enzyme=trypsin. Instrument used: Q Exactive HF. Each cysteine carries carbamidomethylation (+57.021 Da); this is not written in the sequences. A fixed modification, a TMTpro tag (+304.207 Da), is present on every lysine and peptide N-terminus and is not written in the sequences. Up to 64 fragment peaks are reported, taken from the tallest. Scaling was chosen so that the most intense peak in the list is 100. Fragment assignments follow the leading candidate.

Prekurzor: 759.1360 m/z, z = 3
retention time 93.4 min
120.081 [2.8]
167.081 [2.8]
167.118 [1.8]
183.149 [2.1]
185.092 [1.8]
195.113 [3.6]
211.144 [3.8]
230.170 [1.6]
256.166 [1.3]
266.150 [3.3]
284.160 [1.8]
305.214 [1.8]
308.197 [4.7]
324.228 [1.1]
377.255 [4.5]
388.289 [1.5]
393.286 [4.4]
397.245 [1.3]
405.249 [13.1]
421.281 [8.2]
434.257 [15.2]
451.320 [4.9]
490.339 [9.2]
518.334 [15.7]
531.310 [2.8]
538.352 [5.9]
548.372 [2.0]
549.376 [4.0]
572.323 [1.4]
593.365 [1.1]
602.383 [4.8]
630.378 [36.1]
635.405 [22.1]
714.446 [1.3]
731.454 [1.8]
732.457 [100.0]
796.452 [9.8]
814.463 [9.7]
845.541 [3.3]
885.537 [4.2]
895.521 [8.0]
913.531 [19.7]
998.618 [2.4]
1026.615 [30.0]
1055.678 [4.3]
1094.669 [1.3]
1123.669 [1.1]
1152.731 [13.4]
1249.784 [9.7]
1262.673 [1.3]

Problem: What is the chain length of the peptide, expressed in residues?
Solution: It has 16 residues.

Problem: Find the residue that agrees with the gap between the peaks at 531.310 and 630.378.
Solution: That is a gap of 99.068, so it matches valine (V) (residue mass 99.068).

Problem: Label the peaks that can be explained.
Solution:
* 451.320 = y1 +K
* 538.352 = y2 +S
* 635.405 = y3 +P
* 732.457 = y4 +P
* 845.541 = y5 +I
* 1055.678 = y7 +PL
* 1152.731 = y8 +P
* 1249.784 = y9 +P
* 434.257 = b1 +E
* 531.310 = b2 +P
* 630.378 = b3 +V
* 814.463 = b5 +PS
* 913.531 = b6 +V
* 1026.615 = b7 +L
* 1123.669 = b8 +P
* 714.446 = y4-H2O
* 796.452 = b5-H2O
* 895.521 = b6-H2O
* 602.383 = a3
* 885.537 = a6
* 998.618 = a7
* 167.081 = internal PS-H2O
* 167.118 = internal PP-CO
* 183.149 = internal LP-CO
* 185.092 = internal PS
* 195.113 = internal PP
* 211.144 = internal LP
* 266.150 = internal VPS-H2O
* 284.160 = internal VPS
* 308.197 = internal LPP
* 324.228 = internal PLI
* 397.245 = internal PSVL
* 405.249 = internal LPPP
* 421.281 = internal PPLI
* 518.334 = internal PPPLI
* 593.365 = internal PVPSVL
* 305.214 = intact tag

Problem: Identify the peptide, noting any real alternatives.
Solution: EPVPSVLPPPLIPPSK, confident, 99%

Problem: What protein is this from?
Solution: Epidermal growth factor receptor substrate 15-like 1 (Eps15l1, A0A8I6A726), residues 198 to 213.